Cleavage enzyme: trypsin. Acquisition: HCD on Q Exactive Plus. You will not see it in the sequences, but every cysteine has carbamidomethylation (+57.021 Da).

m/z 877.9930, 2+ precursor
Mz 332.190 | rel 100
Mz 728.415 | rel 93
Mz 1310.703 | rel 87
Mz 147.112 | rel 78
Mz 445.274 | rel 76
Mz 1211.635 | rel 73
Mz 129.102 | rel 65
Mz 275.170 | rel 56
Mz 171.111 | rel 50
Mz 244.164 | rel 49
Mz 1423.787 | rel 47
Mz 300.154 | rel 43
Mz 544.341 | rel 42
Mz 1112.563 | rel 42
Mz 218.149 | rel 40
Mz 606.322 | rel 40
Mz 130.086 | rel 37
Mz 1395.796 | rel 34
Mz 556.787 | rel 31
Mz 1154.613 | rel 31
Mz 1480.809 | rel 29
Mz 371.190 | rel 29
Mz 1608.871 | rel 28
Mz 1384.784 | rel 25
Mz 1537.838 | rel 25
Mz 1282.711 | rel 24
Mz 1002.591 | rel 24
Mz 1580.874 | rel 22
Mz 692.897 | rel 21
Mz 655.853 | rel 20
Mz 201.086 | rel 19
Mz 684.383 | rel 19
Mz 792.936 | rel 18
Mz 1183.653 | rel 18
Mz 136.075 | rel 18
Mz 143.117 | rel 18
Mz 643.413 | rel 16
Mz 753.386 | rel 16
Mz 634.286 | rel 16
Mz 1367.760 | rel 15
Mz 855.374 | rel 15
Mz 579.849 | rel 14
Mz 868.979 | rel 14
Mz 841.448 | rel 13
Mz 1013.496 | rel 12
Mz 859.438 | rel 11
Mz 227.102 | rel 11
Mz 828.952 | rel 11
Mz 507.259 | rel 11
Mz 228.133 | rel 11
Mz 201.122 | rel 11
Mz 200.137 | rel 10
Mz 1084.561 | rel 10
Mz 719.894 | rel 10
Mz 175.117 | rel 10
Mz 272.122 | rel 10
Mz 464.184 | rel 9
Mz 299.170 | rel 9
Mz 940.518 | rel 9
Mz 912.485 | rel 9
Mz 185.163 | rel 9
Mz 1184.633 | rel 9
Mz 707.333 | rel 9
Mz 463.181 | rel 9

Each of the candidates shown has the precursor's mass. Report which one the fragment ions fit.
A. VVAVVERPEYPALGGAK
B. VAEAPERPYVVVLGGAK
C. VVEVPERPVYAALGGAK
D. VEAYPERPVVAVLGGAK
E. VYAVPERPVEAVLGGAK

(B)
Ion matches (b and y): 11 for A, 28 for B, 11 for C, 16 for D and 15 for E.

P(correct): 0.99
Marked peaks: y1-H2O = 129.102 | y1-NH3 = 130.086 | Y immonium = 136.075 | a2 = 143.117 | y1 = 147.112 | b2 = 171.111 | y2-H2O = 200.137 | int(AE) = 201.086 | y2-NH3 = 201.122 | y2 = 218.149 | int(PE) = 227.102 | int(LGG) = 228.133 | int(AEA) = 272.122 | y3 = 275.170 | int(LGGA) = 299.170 | b3 = 300.154 | y4 = 332.190 | b4 = 371.190 | y5 = 445.274 | y6 = 544.341 | b10^2+ = 556.787 | y11^2+ = 579.849 | b11^2+ = 606.322 | y7 = 643.413 | b12^2+ = 655.853 | y13-NH3^2+ = 684.383 | y13^2+ = 692.897 | y14^2+ = 728.415 | b7 = 753.386 | y15^2+ = 792.936 | parent-H2O^2+ = 868.979 | y10 = 1002.591 | b9 = 1013.496 | b10 = 1112.563 | b11 = 1211.635 | a12 = 1282.711 | b12 = 1310.703 | y13-NH3 = 1367.760 | y13 = 1384.784 | a13 = 1395.796 | b13 = 1423.787 | b14 = 1480.809 | b15 = 1537.838 | a16 = 1580.874 | b16 = 1608.871